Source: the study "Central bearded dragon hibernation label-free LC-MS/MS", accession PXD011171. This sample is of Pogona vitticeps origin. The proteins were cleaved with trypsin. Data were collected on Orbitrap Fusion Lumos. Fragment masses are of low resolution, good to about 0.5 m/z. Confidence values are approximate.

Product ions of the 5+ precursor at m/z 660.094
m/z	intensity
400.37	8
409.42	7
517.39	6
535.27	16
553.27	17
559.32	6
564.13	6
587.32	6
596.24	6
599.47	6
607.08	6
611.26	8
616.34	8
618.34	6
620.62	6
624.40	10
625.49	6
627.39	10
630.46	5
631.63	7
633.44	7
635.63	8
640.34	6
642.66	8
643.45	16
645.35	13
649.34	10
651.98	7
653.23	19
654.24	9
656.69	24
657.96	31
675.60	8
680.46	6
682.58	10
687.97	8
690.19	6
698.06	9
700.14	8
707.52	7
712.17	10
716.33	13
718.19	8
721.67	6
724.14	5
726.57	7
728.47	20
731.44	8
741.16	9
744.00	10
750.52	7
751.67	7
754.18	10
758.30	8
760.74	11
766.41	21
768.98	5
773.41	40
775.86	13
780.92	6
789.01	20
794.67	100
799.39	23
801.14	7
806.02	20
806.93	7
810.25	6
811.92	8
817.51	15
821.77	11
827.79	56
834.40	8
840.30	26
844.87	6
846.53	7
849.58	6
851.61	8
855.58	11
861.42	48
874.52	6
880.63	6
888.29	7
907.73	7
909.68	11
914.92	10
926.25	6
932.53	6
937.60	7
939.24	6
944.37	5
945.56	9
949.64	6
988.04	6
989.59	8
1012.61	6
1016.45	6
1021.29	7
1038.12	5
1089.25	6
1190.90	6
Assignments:
535.27,b6-H2O
553.27,b6
656.69,prec-H2O^5+
712.17,b14^2+
716.33,b7
728.47,y11^2+
794.67,y19^3+
799.39,b8-H2O
817.51,b8 or y7-H2O
827.79,y20^3+
861.42,y21^3+
937.60,y14^2+
Leading candidate: HSGPSSYTVGTM[+15.9949]SDRFDC[+57.0215]HYC[+57.0215]RQPLHGK
P(correct): 90%
PTMs: oxidation on M12, carbamidomethylation on C18 and carbamidomethylation on C21 | Elemental formula: C138H206N44O45S3 | Calculated monoisotopic mass: 3295.4346 Da | Intensity explained: 31% | Bond coverage: 6 of 27 | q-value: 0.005 | Protein: Four and a half LIM domains protein 1 (FHL1, A0A6J0V5X6) | Residues: 6-33 | Measured neutral mass: 3295.434 Da